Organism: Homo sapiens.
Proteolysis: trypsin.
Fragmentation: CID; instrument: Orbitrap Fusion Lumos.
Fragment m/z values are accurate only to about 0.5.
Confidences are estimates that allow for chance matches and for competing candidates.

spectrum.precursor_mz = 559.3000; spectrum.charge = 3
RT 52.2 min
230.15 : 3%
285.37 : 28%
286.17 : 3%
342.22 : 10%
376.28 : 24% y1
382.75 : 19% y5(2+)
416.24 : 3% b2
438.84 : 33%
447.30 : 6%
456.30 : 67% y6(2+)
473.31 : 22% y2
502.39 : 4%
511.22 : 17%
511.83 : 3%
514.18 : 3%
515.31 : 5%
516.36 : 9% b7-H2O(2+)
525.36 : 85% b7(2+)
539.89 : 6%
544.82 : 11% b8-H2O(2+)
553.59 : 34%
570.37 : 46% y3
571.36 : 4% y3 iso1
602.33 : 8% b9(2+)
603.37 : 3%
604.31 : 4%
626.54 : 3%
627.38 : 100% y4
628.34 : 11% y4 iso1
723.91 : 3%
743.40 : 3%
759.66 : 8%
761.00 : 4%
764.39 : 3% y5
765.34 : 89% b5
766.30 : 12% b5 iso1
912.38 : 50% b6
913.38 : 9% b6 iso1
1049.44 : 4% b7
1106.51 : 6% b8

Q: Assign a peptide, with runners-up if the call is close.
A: (+229.16)-GEFSDFHGPPK(+229.16)
Conf.: secure, 99%
Next best: none in contention

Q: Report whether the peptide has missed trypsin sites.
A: Zero.

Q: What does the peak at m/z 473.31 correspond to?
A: The peak at m/z 473.31 is the ion y2, which here means the last 2 residues (PK), charge 1+.